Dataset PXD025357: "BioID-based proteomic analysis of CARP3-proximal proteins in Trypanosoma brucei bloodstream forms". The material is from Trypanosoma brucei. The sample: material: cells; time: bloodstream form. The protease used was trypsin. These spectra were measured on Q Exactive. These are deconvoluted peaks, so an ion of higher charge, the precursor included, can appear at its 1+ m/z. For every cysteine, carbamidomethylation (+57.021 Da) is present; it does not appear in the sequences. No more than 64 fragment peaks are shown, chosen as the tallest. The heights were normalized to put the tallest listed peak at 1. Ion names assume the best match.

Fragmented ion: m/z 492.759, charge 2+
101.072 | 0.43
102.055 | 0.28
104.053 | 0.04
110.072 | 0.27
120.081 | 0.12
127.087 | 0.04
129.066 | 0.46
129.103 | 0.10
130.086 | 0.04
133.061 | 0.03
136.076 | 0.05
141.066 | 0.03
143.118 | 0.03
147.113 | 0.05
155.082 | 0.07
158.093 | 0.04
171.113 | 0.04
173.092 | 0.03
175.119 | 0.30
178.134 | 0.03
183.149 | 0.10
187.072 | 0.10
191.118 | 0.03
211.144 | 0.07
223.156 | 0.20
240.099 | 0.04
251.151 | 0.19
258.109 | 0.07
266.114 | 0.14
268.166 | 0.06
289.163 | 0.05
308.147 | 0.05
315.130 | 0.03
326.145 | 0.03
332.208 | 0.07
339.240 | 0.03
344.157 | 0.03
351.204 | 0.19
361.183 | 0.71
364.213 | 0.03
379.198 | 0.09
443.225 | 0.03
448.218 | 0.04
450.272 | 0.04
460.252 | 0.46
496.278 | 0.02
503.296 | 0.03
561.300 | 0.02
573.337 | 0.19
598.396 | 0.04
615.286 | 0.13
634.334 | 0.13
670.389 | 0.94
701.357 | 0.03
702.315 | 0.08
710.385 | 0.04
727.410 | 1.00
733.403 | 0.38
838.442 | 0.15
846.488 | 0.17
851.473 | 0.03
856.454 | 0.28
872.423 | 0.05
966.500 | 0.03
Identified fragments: 175.119 y1 +R, 361.183 y3 +GE, 460.252 y4 +V, 573.337 y5 +L, 670.389 y6 +P, 727.410 y7 +G, 364.213 y7²⁺, 856.454 y8 +E, 129.066 b2 +GA, 258.109 b3 +E, 315.130 b4 +G, 158.093 y1-NH3, 344.157 y3-NH3, 443.225 y4-NH3, 710.385 y7-NH3, 838.442 y8-H2O, 240.099 b3-H2O, 101.072 a2, 127.087 internal GP-CO, 155.082 internal GP, 183.149 internal PL-CO, 187.072 internal EG, 211.144 internal PL, 268.166 internal GPL, 496.278 internal PLVGE, 102.055 immonium E
Peptide candidates:
1) GAEGPLVGER, probability 99%
Modified residues: none | Molecular formula: C41H69N13O15 | Explained intensity: 66% | Cleavages seen: 7 of 9 | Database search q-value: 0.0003 | Protein's organism: Trypanosoma brucei | Precursor neutral mass: 983.503 Da | Stretches of unproven order: G1-A2, G8-E9